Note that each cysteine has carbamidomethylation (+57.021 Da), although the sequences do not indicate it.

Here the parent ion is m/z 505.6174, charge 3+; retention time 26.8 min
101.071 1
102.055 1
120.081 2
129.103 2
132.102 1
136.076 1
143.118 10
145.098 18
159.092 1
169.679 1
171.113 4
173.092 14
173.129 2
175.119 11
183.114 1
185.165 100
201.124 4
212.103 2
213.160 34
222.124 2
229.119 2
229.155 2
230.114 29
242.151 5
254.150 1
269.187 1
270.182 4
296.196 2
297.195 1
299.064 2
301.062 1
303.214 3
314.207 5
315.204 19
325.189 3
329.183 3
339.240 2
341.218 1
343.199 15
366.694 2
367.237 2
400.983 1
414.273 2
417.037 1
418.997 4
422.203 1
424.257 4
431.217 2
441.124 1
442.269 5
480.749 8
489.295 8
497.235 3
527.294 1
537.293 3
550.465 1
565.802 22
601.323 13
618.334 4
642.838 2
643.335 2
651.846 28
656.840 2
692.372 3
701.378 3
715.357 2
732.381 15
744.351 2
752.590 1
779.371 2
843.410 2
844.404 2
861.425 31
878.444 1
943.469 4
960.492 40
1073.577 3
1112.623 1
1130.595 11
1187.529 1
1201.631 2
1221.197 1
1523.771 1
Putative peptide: LVTAGIVENEWKR
How sure: 0.99
Runners-up: none close
Elemental formula: C68H111N19O20 | Calculated mass: 1513.8253 Da | Error: +3.4 ppm | Share of listed intensity explained: 88% | From protein: B-lymphocyte antigen CD20 (Ms4a1, P19437) | Protein's organism: Mus musculus | Neutral mass: 1513.830 Da | Residues whose order the peaks leave open: none
Identified fragments:
| m/z | ion |
|---|---|
| 185.165 | a2 |
| 960.492 | y7 |
| 213.160 | b2 |
| 861.425 | y6 |
| 230.114 | int(TAG) |
| 651.846 | y11^2+ |
| 565.802 | y9^2+ |
| 145.098 | int(TA-CO) |
| 732.381 | y5 |
| 343.199 | int(TAGI) |
| 173.092 | int(TA) |
| 601.323 | y10^2+ |
| 1130.595 | y9 |
| 175.119 | y1 |
| 143.118 | int(GI-CO) |
| 480.749 | y7^2+ |
| 489.295 | y3 |
| 442.269 | b5 |
| 242.151 | int(AGI) |
| 314.207 | b3 |
| 618.334 | y4 |
| 201.124 | int(VT) |
| 943.469 | y7-NH3 |
| 171.113 | int(GI) |
| 424.257 | b5-H2O |
| 270.182 | int(GIV) |
| 701.378 | y12^2+ |
| 303.214 | y2 |
| 537.293 | y8^2+ |
| 1073.577 | y8 |
| 329.183 | int(VTAG) |
| 692.372 | y12-H2O^2+ |
| 414.273 | a5 |
| 229.119 | int(VE) |
| 643.335 | y11-NH3^2+ |
| 642.838 | y11-H2O^2+ |
| 367.237 | b4-H2O |
| 844.404 | y6-NH3 |
| 212.103 | int(TAG-H2O) |
| 431.217 | y6^2+ |
| 715.357 | y5-NH3 |
| 296.196 | b3-H2O |
| 1201.631 | y10 |
| 173.129 | int(VT-CO) |
| 366.694 | y5^2+ |
| 843.410 | y6-H2O |
| 159.092 | immonium W |
| 341.218 | int(AGIV) |
| 183.114 | int(VT-H2O) |
| 102.055 | immonium E |

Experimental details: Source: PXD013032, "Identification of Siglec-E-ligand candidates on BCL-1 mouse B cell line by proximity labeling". Organism of origin: Mus musculus. Sample details: strain: BCL-1; material: B cell line cells; treatment: Siglec-E-Fc bait; extract: streptavidin-enriched biotinylated proteins; fraction: gel area 5. The peptides come from proteins digested with trypsin. MS2 spectra: HCD, acquired on Orbitrap Fusion.